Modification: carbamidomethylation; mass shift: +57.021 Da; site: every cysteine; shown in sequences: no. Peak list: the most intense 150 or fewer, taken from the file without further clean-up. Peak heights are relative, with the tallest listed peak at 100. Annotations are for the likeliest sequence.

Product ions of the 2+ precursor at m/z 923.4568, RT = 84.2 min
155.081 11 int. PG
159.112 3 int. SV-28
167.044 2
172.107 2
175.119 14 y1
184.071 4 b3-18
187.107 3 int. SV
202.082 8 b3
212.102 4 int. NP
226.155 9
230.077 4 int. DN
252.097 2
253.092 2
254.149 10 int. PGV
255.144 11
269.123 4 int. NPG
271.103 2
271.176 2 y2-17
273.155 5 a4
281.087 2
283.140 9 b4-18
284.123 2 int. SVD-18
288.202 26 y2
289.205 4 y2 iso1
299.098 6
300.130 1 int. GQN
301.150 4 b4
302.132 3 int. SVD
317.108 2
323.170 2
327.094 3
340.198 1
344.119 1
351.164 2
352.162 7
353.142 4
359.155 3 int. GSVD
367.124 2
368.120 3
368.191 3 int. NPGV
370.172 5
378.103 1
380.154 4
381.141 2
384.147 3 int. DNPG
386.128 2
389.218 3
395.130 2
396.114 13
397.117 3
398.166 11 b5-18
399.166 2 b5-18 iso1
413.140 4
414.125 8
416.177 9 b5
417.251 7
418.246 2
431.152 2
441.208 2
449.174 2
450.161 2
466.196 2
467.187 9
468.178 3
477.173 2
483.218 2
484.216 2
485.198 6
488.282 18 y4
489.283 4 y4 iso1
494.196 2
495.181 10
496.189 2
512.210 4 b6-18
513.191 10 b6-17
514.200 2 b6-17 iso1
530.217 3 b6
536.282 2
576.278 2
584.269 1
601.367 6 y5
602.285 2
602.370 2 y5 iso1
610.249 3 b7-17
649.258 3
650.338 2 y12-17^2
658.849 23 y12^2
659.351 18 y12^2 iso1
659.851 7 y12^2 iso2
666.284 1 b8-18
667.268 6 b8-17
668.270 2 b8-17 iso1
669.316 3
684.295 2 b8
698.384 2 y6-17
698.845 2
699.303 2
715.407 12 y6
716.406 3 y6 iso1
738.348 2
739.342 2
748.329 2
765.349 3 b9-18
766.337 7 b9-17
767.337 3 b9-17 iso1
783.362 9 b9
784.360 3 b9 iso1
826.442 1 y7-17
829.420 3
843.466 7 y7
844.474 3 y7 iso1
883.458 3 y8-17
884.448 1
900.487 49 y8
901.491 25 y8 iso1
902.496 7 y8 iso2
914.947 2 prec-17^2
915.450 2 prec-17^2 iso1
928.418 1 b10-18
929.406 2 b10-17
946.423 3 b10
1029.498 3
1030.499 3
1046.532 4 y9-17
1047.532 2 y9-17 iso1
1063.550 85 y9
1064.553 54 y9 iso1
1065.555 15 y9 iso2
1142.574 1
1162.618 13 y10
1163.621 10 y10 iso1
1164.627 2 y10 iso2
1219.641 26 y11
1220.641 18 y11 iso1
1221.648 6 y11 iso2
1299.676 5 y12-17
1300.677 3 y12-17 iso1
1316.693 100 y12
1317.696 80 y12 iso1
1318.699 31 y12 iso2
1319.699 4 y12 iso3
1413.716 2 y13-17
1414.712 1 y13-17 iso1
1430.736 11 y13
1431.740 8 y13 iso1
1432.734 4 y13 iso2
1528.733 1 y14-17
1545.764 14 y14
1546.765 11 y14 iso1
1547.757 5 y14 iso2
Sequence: GGSVDNPGVYGQNIAEIR (very high)
Elemental formula: C78H124N24O28 | Neutral mass: 1844.899 Da

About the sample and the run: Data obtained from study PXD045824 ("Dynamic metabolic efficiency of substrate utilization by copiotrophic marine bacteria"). The study covers Alteromonas macleodii and Ruegeria pomeroyi DSS-3. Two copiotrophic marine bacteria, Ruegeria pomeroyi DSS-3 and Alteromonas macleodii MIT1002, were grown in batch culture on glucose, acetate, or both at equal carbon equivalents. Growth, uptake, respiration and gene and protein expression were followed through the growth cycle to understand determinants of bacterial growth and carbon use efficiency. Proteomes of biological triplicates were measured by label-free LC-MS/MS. Conditions of this sample: strain: DSS-3; material: cells; medium: acetate. Protease used: trypsin. Source instrument: Orbitrap Fusion.